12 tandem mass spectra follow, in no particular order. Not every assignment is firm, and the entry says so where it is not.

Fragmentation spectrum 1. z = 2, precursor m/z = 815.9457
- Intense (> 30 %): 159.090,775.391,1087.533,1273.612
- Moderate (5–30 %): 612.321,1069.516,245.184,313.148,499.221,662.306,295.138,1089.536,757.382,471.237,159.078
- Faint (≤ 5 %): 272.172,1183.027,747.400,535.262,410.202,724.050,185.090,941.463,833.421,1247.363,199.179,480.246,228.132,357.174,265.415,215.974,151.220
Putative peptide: YPSGSVALPSQWLLI
Posterior probability: 85%
Fragment ions:
m/z 245.184: y2
m/z 662.306: b7
m/z 775.391: b8
m/z 1087.533: b11
m/z 1273.612: b12
m/z 757.382: b8-H2O
m/z 941.463: b10-H2O
m/z 1069.516: b11-H2O
m/z 747.400: a8
m/z 185.090: internal PS
m/z 295.138: internal PSQ-H2O
m/z 313.148: internal PSQ
m/z 159.090: imm(W)

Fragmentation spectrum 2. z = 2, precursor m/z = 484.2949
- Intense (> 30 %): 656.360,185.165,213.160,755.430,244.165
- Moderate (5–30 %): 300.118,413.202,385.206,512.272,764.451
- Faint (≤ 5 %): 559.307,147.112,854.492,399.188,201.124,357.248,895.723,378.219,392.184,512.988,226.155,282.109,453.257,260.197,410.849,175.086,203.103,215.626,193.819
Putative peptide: LVVPSDIPK
Posterior probability: 99%
Fragment ions:
m/z 147.112: y1
m/z 244.165: y2
m/z 357.248: y3
m/z 559.307: y5
m/z 656.360: y6
m/z 755.430: y7
m/z 378.219: y7++
m/z 854.492: y8
m/z 213.160: b2
m/z 226.155: y2-H2O
m/z 185.165: a2
m/z 282.109: internal PSD-H2O
m/z 300.118: internal PSD
m/z 399.188: internal VPSD
m/z 413.202: internal PSDI

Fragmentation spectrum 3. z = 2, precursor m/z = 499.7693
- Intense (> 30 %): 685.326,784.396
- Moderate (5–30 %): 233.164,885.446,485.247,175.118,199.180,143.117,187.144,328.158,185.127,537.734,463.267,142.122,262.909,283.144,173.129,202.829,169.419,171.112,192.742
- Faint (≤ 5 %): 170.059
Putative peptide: LTVAEYFR
Posterior probability: 99%
Fragment ions:
m/z 175.118: y1
m/z 485.247: y3
m/z 685.326: y5
m/z 784.396: y6
m/z 885.446: y7
m/z 187.144: a2
m/z 143.117: internal VA-CO
m/z 171.112: internal VA

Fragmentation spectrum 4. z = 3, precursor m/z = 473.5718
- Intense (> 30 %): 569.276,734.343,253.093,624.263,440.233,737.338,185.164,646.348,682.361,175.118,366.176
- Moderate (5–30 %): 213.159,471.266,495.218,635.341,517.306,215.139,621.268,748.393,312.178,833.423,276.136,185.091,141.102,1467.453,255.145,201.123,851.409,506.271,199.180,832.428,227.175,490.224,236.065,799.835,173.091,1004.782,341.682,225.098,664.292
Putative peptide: DHLEELLEQHR
Posterior probability: 99%
Fragment ions:
m/z 175.118: y1
m/z 312.178: y2
m/z 440.233: y3
m/z 569.276: y4
m/z 682.361: y5
m/z 341.682: y5++
m/z 253.093: b2
m/z 366.176: b3
m/z 495.218: b4
m/z 624.263: b5
m/z 737.338: b6
m/z 276.136: y4-H2O++
m/z 225.098: a2
m/z 199.180: internal LL-CO
m/z 227.175: internal LL

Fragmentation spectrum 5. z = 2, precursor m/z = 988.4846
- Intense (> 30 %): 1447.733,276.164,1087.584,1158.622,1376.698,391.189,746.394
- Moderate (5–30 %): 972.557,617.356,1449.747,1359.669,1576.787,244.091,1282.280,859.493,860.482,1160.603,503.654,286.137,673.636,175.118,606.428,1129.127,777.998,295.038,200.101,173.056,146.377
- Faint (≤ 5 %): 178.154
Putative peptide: DGLNEAW[+31.9898]ADLLELIDTR
Posterior probability: 90%
Fragment ions:
m/z 175.118: y1
m/z 276.164: y2
m/z 391.189: y3
m/z 617.356: y5
m/z 746.394: y6
m/z 859.493: y7
m/z 972.557: y8
m/z 1087.584: y9
m/z 1158.622: y10
m/z 1376.698: y11
m/z 1447.733: y12
m/z 1576.787: y13
m/z 173.056: b2
m/z 286.137: b3
m/z 1359.669: y11-NH3
m/z 244.091: internal NE

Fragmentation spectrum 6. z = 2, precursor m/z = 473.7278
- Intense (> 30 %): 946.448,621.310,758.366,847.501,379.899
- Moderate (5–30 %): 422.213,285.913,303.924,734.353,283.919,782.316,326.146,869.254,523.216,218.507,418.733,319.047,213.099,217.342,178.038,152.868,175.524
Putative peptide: STHHLASHG
Posterior probability: 50%
Fragment ions:
m/z 213.099: y2
m/z 621.310: y6
m/z 758.366: y7
m/z 326.146: b3
m/z 734.353: b7
m/z 946.448: precursor

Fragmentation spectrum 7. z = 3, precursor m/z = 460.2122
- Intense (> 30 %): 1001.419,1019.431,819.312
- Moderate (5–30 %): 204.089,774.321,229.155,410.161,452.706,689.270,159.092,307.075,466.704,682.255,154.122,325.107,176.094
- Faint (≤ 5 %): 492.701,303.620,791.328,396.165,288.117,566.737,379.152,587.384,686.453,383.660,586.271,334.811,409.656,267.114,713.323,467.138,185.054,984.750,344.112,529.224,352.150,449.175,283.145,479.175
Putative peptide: DNWHEHISMPL
Posterior probability: 98%
Fragment ions:
m/z 229.155: y2
m/z 682.255: b5
m/z 819.312: b6
m/z 410.161: b6++
m/z 466.704: b7++
m/z 1019.431: b8
m/z 1001.419: b8-H2O
m/z 566.737: b9-H2O++
m/z 159.092: imm(W)

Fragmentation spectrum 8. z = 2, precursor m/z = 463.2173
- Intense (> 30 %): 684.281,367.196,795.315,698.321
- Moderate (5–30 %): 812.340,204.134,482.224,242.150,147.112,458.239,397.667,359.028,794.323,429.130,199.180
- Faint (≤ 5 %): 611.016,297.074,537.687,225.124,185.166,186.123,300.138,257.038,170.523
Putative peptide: IQSDDYGK
Posterior probability: 99%
Fragment ions:
m/z 147.112: y1
m/z 204.134: y2
m/z 367.196: y3
m/z 482.224: y4
m/z 684.281: y6
m/z 812.340: y7
m/z 242.150: b2
m/z 186.123: y2-H2O
m/z 794.323: y7-H2O
m/z 795.315: y7-NH3
m/z 397.667: y7-H2O++
m/z 225.124: b2-NH3

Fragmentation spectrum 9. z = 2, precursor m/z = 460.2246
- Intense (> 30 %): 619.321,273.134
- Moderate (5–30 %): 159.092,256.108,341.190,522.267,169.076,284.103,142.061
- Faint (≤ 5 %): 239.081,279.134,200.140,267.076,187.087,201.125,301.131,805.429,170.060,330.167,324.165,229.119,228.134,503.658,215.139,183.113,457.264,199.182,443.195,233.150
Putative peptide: NWPSRPY
Posterior probability: 80%
Fragment ions:
m/z 279.134: y2
m/z 522.267: y4
m/z 619.321: y5
m/z 301.131: b2
m/z 284.103: b2-NH3
m/z 273.134: a2
m/z 341.190: internal PSR
m/z 159.092: imm(W)

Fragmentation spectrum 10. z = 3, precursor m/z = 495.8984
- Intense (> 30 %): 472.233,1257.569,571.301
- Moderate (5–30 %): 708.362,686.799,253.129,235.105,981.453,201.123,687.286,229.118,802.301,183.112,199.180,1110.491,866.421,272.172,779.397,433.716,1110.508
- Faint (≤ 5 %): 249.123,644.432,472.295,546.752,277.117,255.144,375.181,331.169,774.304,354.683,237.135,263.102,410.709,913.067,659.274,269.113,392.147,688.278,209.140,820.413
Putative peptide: IDFEDSAHVPCPR
Posterior probability: 99%
Fragment ions:
m/z 272.172: y2
m/z 375.181: y3
m/z 472.233: y4
m/z 571.301: y5
m/z 708.362: y6
m/z 354.683: y6++
m/z 779.397: y7
m/z 866.421: y8
m/z 433.716: y8++
m/z 981.453: y9
m/z 1110.508: y10
m/z 1257.569: y11
m/z 686.799: y12++
m/z 229.118: b2
m/z 255.144: y2-NH3
m/z 546.752: y10-H2O++
m/z 201.123: a2
m/z 209.140: internal HV-CO
m/z 235.105: internal DF-CO
m/z 237.135: internal HV
m/z 249.123: internal FE-CO
m/z 263.102: internal DF
m/z 277.117: internal FE
m/z 392.147: internal DFE

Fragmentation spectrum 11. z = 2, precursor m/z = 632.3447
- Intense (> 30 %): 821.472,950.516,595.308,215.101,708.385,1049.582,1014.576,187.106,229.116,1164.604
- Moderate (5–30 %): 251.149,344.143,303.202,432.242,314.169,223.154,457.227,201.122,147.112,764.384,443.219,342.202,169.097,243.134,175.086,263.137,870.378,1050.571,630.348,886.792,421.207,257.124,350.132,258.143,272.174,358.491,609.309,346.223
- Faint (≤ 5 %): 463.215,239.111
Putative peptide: VDVELIYEGVK
Posterior probability: 99%
Fragment ions:
m/z 147.112: y1
m/z 303.202: y3
m/z 432.242: y4
m/z 595.308: y5
m/z 708.385: y6
m/z 821.472: y7
m/z 950.516: y8
m/z 1049.582: y9
m/z 1164.604: y10
m/z 215.101: b2
m/z 314.169: b3
m/z 187.106: a2
m/z 201.122: internal VE-CO
m/z 229.116: internal VE
m/z 243.134: internal EL
m/z 342.202: internal VEL
m/z 344.143: internal DVE
m/z 350.132: internal YEG
m/z 457.227: internal DVEL
m/z 463.215: internal IYEG

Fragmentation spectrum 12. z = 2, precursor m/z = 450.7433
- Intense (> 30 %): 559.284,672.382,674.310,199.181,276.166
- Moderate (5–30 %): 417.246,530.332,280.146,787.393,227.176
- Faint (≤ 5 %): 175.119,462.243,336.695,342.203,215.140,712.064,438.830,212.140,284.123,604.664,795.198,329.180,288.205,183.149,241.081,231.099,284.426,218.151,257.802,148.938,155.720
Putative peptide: IIDPADTR
Posterior probability: 98%
Fragment ions:
m/z 175.119: y1
m/z 276.166: y2
m/z 559.284: y5
m/z 280.146: y5++
m/z 674.310: y6
m/z 787.393: y7
m/z 227.176: b2
m/z 342.203: b3
m/z 199.181: a2
m/z 284.123: internal DPA

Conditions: Taxonomy: Homo sapiens. Protein cleavage by trypsin. The instrument was Q Exactive. Charge deconvolution was applied to those fragments whose charge was readable.